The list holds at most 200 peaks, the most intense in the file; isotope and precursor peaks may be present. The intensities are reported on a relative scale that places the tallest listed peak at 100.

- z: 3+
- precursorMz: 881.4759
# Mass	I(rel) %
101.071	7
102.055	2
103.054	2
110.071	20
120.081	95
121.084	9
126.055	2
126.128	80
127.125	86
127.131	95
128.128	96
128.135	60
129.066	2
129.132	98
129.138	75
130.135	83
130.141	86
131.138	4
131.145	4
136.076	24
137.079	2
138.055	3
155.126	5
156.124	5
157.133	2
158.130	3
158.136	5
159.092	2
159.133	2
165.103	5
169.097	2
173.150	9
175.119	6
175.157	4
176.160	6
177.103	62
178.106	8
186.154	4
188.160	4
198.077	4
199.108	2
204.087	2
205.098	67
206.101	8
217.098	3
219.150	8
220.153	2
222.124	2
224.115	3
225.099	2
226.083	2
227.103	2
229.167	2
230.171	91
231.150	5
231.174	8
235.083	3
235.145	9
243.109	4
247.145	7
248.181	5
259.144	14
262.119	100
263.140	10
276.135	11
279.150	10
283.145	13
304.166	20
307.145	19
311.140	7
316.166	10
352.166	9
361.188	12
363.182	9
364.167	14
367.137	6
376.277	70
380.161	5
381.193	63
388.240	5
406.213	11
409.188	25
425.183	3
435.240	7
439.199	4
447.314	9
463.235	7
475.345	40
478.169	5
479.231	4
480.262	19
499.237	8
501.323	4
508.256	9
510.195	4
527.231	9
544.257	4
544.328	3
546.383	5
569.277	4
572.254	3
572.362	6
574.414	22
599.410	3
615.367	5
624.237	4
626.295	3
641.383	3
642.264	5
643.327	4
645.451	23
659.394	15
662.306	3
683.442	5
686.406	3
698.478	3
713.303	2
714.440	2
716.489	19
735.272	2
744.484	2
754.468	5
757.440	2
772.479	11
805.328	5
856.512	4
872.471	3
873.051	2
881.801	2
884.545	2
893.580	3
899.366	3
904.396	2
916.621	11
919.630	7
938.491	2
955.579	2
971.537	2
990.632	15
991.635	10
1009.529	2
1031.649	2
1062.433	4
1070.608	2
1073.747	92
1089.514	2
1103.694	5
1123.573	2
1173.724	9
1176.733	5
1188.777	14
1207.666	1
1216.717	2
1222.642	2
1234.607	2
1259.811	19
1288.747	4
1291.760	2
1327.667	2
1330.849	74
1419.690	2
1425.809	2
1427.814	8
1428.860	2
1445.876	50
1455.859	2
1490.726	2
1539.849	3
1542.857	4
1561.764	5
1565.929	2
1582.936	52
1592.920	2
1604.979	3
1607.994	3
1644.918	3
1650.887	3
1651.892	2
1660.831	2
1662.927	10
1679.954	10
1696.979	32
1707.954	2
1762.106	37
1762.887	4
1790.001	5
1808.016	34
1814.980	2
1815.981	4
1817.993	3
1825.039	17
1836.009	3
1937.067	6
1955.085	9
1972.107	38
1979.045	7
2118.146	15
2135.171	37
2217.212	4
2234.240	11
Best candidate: GFGFVYFQNHDAADK[+229.1629]AAVVK[+229.1629]
Match confidence: firm
Molecular formula: C118[13C]8H186N28[15N]2O32; Mass error: +0.0 ppm; Explained intensity: 78%; Bond coverage: 18 of 19; Protein match: Heterogeneous nuclear ribonucleoprotein A0 (HNRNPA0, Q13151); Organism: Homo sapiens; Order not shown by the fragments: G1-F2
Marked peaks: 101.071 (Imm-Q), 110.071 (Imm-H), 120.081 (Imm-F), 121.084 (Imm-F isotope), 126.128 (tag reporter), 127.125 (tag reporter), 127.131 (tag reporter), 128.128 (tag reporter), 128.135 (tag reporter), 129.132 (tag reporter), 129.138 (tag reporter), 130.135 (tag reporter), 130.141 (tag reporter), 131.138 (tag reporter), 131.145 (tag reporter), 136.076 (Imm-Y), 137.079 (Imm-Y isotope), 177.103 (a2), 178.106 (a2 isotope), 205.098 (b2), 206.101 (b2 isotope), 219.150 (internal FV-CO), 220.153 (internal FV-CO isotope), 230.171 (intact tag), 231.174 (intact tag isotope), 235.145 (internal VY-CO), 243.109 (internal QN), 247.145 (internal FV), 262.119 (b3), 263.140 (internal VY), 276.135 (internal FQ), 283.145 (internal YF-CO), 304.166 (internal GFV), 311.140 (internal YF), 352.166 (internal FGF), 367.137 (internal NHD), 376.277 (y1), 381.193 (a4), 409.188 (b4), 439.199 (internal YFQ), 475.345 (y2), 480.262 (a5), 508.256 (b5), 544.328 (internal ADK[+229.1629]), 574.414 (y3), 599.410 (internal K[+229.1629]AAV), 615.367 (internal AADK[+229.1629]), 645.451 (y4), 714.440 (y10-H2O 2+), 716.489 (y5), 1073.747 (y6), 1188.777 (y7), 1259.811 (y8), 1330.849 (y9), 1428.860 (y10-NH3), 1445.876 (y10), 1582.936 (y11), 1679.954 (y12-NH3), 1696.979 (y12), 1808.016 (y13-NH3), 1825.039 (y13), 1955.085 (y14-NH3), 1972.107 (y14), 2118.146 (y15-NH3), 2135.171 (y15), 2217.212 (y16-NH3), 2234.240 (y16)

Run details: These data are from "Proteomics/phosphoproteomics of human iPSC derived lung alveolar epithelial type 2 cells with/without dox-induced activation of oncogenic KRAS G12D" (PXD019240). Source species: Homo sapiens. Experimental condition: strain: iPSC line with NKX2-1 GFP and SFTPC tdTomato reporters; material: iPSC-derived alveolar epithelial type 2 cells; genotype: doxycycline-inducible KRAS G12D in AAVS1; extract: whole proteome; tmt mix: doxycycline vs vehicle. Proteolysis: trypsin. Instrument: Q Exactive HF-X. Fragment m/z values are singly charged equivalents where a charge could be assigned, and as recorded otherwise.